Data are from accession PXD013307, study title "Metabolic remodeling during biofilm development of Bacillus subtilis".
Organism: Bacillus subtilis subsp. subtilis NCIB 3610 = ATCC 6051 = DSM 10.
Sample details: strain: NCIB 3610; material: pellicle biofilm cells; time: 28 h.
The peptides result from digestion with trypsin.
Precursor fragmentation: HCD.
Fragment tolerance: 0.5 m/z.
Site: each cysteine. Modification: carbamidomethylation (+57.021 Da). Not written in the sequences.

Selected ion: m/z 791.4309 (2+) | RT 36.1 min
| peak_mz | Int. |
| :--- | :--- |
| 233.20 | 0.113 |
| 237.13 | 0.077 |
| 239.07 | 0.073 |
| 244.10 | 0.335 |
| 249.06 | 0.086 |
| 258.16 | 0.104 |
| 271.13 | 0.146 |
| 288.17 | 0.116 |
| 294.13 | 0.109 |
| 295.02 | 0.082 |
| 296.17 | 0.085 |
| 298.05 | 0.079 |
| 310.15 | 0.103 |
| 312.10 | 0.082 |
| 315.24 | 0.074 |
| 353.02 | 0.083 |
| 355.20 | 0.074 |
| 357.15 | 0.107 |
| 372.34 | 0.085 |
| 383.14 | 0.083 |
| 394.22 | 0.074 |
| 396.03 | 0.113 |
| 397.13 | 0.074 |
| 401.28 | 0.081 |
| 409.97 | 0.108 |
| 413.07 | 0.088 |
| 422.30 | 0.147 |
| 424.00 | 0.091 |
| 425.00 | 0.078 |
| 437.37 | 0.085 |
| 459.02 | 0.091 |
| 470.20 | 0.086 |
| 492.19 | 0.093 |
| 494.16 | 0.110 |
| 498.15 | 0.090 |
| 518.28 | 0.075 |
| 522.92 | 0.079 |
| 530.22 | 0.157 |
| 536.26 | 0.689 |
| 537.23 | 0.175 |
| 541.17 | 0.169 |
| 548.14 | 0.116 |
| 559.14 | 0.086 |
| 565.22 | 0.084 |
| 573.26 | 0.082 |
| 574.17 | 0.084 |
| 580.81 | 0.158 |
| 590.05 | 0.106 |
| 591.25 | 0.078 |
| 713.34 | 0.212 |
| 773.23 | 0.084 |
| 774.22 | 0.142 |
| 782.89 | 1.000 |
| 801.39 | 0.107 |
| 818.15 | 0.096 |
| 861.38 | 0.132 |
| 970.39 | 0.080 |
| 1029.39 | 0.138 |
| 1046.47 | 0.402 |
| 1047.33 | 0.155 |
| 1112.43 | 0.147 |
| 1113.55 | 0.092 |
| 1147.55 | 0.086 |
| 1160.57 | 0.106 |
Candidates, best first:
  RPPAPANNIDTFIR (0.99)
Molecular formula: C70H112N22O20
Error: +3.1 ppm
Explained intensity: 36%
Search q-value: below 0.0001
Organism: Bacillus subtilis
Identified fragments: {"y2": 288.17, "y4": 536.26, "y10": 1160.57, "y10++": 580.81, "y13++": 713.34, "b4": 422.30, "b10": 1046.47, "b11": 1147.55, "y2-NH3": 271.13, "y4-H2O": 518.28, "y7-NH3": 861.38, "b2-NH3": 237.13, "b6-NH3": 573.26, "b8-NH3": 801.39, "b10-NH3": 1029.39, "a4": 394.22, "y4 13C": 537.23, "b10 13C": 1047.33}